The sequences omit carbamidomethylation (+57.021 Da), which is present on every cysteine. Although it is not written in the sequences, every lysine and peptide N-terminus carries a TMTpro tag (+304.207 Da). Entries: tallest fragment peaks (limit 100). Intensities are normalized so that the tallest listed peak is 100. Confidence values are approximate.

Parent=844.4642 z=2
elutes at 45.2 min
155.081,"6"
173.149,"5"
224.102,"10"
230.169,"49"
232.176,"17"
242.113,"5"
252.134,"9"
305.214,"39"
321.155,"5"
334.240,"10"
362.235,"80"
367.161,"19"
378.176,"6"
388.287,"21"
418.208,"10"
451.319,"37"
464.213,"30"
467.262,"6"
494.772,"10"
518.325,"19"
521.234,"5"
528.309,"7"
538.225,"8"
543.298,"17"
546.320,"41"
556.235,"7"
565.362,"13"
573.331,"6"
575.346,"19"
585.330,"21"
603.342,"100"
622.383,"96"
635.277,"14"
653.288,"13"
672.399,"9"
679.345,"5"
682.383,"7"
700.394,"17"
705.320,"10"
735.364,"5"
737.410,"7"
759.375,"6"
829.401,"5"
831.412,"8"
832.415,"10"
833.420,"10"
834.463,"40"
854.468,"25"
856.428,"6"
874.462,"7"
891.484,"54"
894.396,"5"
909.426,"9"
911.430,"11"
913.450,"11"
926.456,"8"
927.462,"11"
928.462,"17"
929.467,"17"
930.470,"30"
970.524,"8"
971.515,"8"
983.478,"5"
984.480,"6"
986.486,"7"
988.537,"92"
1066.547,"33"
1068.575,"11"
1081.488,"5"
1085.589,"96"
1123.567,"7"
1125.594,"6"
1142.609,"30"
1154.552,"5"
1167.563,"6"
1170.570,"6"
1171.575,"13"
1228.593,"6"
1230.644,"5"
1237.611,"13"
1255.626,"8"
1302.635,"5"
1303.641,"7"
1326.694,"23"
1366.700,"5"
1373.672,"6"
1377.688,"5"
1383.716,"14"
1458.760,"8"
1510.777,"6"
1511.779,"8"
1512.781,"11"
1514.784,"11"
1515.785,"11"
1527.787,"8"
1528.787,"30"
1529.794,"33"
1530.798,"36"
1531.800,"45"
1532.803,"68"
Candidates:
1. GPSGPPGPDGNK [99%]
Modified residues: only the fixed ones
Molecular formula: C61[13C]14H120N16[15N]4O23
Calculated mass: 1686.9186 Da
Share of listed intensity explained: 59%
Backbone bonds with an ion: 10 of 11
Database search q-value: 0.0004
Organism: Homo sapiens
Order not shown by the fragments: P2-S3
Fragment annotation:
internal-GP: 155.081
internal-PSG-H2O: 224.102
internal-PSG: 242.113
internal-GPP: 252.134
tag ion: 305.214
a1: 334.240
b1: 362.235
internal-PGPD: 367.161
y1: 451.319
internal-PPGPD: 464.213
y7++: 494.772
a3: 518.325
internal-PPGPDG: 521.234
b3-H2O: 528.309
internal-PGPDGN: 538.225
y8++: 543.298
b3: 546.320
y2: 565.362
a4: 575.346
b4-H2O: 585.330
b4: 603.342
y3: 622.383
a5: 672.399
b5-H2O: 682.383
b5: 700.394
y4: 737.410
y5: 834.463
b7: 854.468
y6-NH3: 874.462
y6: 891.484
y7-H2O: 970.524
y7-NH3: 971.515
y7: 988.537
b9: 1066.547
y8: 1085.589
b10: 1123.567
y9-NH3: 1125.594
y9: 1142.609
b11: 1237.611
y11: 1326.694

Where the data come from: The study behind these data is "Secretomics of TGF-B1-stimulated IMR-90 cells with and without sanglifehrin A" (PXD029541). The sample comes from Homo sapiens. Sample conditions: strain: IMR-90; material: lung fibroblast culture supernatant (secretome); method: TMT multiplexed, Orbitrap Fusion Lumos; extract: tryptic peptides. The protease here was trypsin.